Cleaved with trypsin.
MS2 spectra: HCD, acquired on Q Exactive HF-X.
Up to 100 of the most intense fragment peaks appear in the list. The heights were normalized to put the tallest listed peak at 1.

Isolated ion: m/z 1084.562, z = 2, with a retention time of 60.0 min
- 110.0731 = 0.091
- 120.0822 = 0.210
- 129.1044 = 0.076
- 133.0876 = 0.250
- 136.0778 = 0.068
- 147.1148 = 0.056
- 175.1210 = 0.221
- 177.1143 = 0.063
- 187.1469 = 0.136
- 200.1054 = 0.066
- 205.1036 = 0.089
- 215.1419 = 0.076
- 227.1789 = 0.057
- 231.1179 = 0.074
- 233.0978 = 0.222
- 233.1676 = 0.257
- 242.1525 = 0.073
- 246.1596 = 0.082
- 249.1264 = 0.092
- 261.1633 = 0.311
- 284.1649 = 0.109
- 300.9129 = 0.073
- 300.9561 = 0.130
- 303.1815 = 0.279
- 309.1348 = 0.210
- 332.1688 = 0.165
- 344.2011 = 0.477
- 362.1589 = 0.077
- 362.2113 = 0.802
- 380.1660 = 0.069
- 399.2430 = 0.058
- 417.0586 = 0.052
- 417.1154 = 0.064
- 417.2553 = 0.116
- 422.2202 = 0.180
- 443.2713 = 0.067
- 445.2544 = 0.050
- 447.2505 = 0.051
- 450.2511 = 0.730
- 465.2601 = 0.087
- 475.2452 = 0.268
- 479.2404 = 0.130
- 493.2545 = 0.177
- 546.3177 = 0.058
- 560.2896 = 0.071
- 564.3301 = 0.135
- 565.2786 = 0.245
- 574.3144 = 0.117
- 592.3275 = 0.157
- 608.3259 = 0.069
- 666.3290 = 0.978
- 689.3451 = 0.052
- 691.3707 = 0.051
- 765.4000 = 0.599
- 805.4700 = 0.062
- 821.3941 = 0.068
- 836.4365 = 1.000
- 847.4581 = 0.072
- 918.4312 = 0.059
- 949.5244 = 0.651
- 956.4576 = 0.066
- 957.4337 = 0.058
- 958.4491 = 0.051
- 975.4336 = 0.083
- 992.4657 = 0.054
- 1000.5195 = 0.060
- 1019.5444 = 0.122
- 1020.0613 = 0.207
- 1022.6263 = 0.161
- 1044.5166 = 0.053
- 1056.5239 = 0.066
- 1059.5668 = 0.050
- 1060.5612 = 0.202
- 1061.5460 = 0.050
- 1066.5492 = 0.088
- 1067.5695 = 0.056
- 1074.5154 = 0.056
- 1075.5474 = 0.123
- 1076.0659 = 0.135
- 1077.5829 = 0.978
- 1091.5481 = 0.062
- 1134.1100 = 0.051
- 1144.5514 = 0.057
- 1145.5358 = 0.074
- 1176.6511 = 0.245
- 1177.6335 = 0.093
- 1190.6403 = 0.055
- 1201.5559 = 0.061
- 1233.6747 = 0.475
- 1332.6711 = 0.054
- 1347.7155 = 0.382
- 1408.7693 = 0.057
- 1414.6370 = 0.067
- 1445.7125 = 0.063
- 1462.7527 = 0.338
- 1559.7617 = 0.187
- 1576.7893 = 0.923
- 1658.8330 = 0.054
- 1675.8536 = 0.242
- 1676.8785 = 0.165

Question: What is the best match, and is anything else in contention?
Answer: LFTMVNDNGVQLAVTDFGAR - 0.99

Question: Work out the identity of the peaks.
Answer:
y1 175.1210
y2 246.1596
y3 303.1815
y4 450.2511
y5 565.2786
y6 666.3290
y7 765.4000
y8 836.4365
y9 949.5244
y10 1077.5829
y11 1176.6511
y12 1233.6747
y13 1347.7155
y14 1462.7527
y15 1576.7893
y16 1675.8536
b2 261.1633
b3 362.2113
b4 493.2545
b5 592.3275
b7 821.3941
b9 992.4657
b12 1332.6711
y10-H2O 1059.5668
y10-NH3 1060.5612
y14-NH3 1445.7125
y15-NH3 1559.7617
y16-NH3 1658.8330
b3-H2O 344.2011
b4-H2O 475.2452
b5-H2O 574.3144
b6-NH3 689.3451
b9-NH3 975.4336
b10-NH3 1074.5154
a2 233.1676
a4 465.2601
a5 564.3301
prec-H2O++ 1075.5474
internal-TM-CO 205.1036
internal-MV 231.1179
internal-TM 233.0978
internal-QL 242.1525
internal-FT 249.1264
internal-TMV 332.1688
internal-FTM-H2O 362.1589
internal-FTM 380.1660
internal-FTMV 479.2404
imm(F) 120.0822

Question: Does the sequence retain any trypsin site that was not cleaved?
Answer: None.

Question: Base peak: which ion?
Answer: m/z 836.4365 is identified as y8, representing the last 8 residues (AVTDFGAR), charge 1+.